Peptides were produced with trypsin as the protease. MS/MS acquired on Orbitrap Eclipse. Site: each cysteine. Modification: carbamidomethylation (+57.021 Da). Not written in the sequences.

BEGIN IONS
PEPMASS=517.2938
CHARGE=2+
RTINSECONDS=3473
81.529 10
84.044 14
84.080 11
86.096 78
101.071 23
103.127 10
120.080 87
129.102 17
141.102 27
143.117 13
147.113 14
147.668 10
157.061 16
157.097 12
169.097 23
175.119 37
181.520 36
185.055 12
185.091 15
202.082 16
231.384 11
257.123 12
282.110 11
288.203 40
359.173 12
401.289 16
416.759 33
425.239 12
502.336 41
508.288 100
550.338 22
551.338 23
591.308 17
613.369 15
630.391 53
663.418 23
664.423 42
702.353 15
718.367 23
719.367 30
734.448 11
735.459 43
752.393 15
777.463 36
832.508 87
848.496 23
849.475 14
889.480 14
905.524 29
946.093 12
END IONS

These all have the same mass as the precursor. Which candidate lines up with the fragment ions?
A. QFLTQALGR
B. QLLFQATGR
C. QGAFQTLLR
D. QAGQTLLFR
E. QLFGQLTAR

QGAFQTLLR, labeled C.

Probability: 99%
Marked peaks: 508.288: p-H2O(2+); 120.080: immonium F; 86.096: immonium L/I; 630.391: y5; 502.336: y4; 288.203: y2; 175.119: y1; 777.463: y6; 905.524: y8; 101.071: a1; 848.496: y7; 401.289: y3; 613.369: y5-NH3; 84.044: immonium Q-NH3; 257.123: b3